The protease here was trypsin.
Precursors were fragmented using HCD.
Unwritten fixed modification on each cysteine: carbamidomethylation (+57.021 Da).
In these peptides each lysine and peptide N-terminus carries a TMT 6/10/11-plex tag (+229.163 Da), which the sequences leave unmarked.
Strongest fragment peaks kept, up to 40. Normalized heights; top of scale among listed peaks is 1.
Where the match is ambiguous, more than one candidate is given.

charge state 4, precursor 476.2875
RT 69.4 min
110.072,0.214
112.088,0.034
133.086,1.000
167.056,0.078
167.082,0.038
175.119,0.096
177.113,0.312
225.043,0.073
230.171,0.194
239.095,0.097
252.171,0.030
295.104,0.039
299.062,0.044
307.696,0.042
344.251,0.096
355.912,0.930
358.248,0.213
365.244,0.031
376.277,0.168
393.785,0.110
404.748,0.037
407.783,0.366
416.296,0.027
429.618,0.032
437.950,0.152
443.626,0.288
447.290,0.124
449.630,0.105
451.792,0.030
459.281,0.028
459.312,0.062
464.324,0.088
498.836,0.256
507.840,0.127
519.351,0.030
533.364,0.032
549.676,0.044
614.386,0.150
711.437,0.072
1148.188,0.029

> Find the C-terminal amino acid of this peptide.
That is lysine (K).

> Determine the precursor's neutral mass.
Evaluating 4 × (m/z − 1.00728) gives 1901.121 Da.

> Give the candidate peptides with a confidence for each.
QKVLS(+79.97)PPHTK
How sure: 99%

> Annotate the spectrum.
ion	m/z
Imm-H	110.072
cleaved tag	230.171
y3++	307.696
b2++	358.248
y1	376.277
y5++	404.748
b3++	407.783
p-H3PO4++++	451.792
y2-H2O	459.312
b4++	464.324
b5-H3PO4++	498.836
y3	614.386
y4	711.437

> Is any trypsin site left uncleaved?
Missed after K2; count 1.

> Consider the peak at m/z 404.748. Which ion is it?
m/z 404.748 is due to y5++, that is, the last 5 residues (PPHTK), charge 2+.